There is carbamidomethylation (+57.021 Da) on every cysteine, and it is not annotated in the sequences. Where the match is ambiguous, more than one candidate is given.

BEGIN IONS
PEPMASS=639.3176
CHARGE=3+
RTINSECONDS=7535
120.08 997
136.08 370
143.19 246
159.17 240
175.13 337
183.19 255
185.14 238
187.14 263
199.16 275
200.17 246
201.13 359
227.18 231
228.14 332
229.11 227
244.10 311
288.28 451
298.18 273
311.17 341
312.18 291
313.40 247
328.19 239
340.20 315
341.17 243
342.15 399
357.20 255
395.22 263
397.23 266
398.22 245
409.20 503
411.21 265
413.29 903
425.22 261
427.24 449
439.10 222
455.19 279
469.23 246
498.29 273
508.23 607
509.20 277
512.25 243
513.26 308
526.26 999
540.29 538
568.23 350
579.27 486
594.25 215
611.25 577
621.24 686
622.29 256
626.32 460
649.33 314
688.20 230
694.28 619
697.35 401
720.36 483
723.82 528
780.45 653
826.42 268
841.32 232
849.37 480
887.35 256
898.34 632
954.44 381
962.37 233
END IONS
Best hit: LNEAWSFGLGFDAVYAR
Confidence in the match: 99%
Could also be: none
Molecular formula: C90H126N22O25
Calculated monoisotopic mass: 1914.9264 Da
Backbone bonds with an ion: 9 of 16
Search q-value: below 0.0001
Precursor neutral mass: 1914.931 Da
Fragment annotation: 120.08 (immonium F) | 780.45 (y(14)²⁺) | 898.34 (y(8)) | 694.28 (y(6)) | 508.23 (y(4)) | 409.20 (y(3)) | 579.27 (y(5)) | 136.08 (immonium Y) | 175.13 (y(1)) | 228.14 (b(2)) | 509.20 (y(4) M+1) | 411.21 (b(4)-NH3) | 887.35 (b(8)-H2O) | 357.20 (b(3)) | 159.17 (immonium W) | 841.32 (y(7))

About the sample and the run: Biological source: Salmonella phage SPN3US. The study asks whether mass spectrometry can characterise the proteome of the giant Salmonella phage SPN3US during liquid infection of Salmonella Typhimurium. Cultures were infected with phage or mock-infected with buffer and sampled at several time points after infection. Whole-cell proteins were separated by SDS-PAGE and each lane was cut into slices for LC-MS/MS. Sample conditions: material: cells; medium: M9CA medium with glucose. The proteins were cleaved with trypsin. MS/MS acquired on Orbitrap Fusion Lumos. Low-resolution MS/MS; allow 0.5 m/z on fragment masses.